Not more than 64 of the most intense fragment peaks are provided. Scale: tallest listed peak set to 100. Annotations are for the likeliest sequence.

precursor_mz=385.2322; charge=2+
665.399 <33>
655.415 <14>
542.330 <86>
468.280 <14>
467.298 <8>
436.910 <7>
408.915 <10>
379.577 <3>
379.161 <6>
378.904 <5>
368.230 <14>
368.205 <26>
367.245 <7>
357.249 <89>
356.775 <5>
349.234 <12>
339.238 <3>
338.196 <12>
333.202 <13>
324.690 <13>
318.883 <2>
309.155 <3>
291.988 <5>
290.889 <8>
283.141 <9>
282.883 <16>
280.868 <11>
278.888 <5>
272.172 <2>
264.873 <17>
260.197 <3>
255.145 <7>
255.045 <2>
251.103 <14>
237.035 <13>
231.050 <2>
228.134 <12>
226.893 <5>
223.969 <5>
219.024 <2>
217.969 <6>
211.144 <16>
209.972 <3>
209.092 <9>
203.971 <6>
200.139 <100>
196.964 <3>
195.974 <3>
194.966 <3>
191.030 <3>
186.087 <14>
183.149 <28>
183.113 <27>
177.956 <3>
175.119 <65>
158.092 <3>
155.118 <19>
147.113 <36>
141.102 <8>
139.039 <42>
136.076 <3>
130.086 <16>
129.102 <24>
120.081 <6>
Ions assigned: y1-H2O (129.102), y1-NH3 (130.086), y1 (147.113), a2 (200.139), b2 (228.134), y2 (260.197), internal GQP (283.141), y3-H2O (339.238), y3 (357.249), y4-H2O (467.298), y4-NH3 (468.280), y5 (542.330), y6 (655.415)
Possible peptides:
  NLGQPIK | very high, 99%
Modified residues: none | Formula: C34H60N10O10 | Matched intensity: 43% | Backbone bonds with an ion: 5 of 6 | Stretches of unproven order: G3-Q4

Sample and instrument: organism=Homo sapiens. Recorded for this sample: strain: LX-2; material: hepatic stellate cell lysate (in vitro labeling); comparison: 10 µM DP-PT probe versus no-probe control. Digestion: trypsin. Run on Q Exactive, fragmented with HCD.